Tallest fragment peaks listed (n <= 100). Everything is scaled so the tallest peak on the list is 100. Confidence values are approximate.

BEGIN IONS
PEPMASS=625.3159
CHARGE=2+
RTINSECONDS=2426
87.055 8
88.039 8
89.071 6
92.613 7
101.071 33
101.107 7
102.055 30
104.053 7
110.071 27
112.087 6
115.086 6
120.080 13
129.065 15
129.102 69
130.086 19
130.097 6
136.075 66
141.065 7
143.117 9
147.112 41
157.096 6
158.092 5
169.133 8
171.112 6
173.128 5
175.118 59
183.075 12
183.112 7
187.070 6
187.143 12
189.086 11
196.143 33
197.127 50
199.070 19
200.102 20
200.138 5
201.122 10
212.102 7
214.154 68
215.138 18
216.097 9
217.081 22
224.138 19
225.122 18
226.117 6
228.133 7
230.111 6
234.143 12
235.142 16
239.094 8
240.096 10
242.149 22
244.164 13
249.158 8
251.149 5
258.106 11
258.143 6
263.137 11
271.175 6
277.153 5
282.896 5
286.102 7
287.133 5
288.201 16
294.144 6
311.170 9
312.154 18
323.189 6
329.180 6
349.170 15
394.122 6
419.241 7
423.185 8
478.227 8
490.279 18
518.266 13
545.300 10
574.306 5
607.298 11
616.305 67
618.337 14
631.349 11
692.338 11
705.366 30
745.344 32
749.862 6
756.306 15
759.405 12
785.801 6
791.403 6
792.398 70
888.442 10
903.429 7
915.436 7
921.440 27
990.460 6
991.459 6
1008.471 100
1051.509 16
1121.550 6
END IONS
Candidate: QLSESSQAMLR 0.99
Mods: none | Calculated mass: 1248.6132 Da | Cleavages seen: 10 of 10 | Order taken from the database: none
Explained peaks: 101.071 a1; 102.055 imm. E; 104.053 imm. M; 112.087 imm. R-NH3; 158.092 y1-NH3; 175.118 y1; 214.154 a2; 224.138 b2-H2O; 225.122 b2-NH3; 242.149 b2; 271.175 y2-NH3; 287.133 internal SQA; 288.201 y2; 311.170 b3-H2O; 312.154 b3-NH3; 329.180 b3; 419.241 y3; 490.279 y4; 616.305 precursor-H2O²⁺; 618.337 y5; 705.366 y6; 792.398 y7; 903.429 y8-H2O; 921.440 y8; 990.460 y9-H2O; 991.459 y9-H2O iso1; 1008.471 y9; 1121.550 y10

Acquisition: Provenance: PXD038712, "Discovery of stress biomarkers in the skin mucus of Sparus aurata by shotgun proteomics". Sample source (organism): Sparus aurata. Proteolysis: trypsin. Note that the instrument was Q Exactive.